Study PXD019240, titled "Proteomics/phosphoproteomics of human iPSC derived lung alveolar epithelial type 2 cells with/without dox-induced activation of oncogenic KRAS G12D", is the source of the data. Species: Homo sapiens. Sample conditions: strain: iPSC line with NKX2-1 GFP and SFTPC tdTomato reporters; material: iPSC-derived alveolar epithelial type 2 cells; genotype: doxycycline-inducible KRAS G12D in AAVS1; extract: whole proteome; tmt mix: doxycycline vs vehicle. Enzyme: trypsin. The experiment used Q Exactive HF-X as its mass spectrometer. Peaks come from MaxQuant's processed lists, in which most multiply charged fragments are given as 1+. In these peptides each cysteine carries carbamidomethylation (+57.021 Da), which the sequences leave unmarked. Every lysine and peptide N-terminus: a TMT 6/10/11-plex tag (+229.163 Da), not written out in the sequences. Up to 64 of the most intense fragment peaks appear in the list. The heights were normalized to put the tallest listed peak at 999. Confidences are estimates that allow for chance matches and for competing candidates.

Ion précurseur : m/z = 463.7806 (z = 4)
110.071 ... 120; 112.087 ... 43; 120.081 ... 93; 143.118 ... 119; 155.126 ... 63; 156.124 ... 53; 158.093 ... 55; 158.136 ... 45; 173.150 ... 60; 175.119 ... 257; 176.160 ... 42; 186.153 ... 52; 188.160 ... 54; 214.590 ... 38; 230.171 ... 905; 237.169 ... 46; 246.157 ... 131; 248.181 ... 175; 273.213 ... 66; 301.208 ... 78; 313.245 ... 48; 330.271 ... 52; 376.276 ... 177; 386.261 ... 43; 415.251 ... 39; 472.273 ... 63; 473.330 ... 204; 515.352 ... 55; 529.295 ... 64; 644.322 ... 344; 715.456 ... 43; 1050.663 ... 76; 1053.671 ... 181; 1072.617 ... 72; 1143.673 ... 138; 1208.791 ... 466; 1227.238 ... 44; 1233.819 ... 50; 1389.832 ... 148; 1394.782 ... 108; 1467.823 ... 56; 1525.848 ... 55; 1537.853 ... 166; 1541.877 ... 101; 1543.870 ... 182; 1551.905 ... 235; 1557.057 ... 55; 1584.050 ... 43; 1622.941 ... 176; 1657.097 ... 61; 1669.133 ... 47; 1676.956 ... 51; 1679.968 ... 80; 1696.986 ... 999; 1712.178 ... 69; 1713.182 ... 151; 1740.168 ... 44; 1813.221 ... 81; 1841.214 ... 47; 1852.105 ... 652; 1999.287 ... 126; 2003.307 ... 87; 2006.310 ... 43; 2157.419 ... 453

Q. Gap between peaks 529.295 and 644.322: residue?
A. That is a gap of 115.027, so it matches aspartate (D) (residue mass 115.027).

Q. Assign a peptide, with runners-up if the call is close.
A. AGGGGDAKTFKR
Confidence: 99%
Alternatives: none

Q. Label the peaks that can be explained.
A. 112.087: Imm-R-NH3; 120.081: Imm-F; 158.093: y1-NH3; 175.119: y1; 230.171: cleaved tag; 273.213: a1; 301.208: b1; 415.251: b3; 472.273: b4; 515.352: y2-NH3; 529.295: b5; 644.322: b6; 1072.617: b8; 1208.791: y6; 1551.905: y11; 1852.105: precursor

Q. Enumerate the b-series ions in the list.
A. b1, b3, b4, b5, b6 and b8.

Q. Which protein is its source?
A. Hepatocyte nuclear factor 3-alpha (FOXA1, P55317), residues 153 to 164.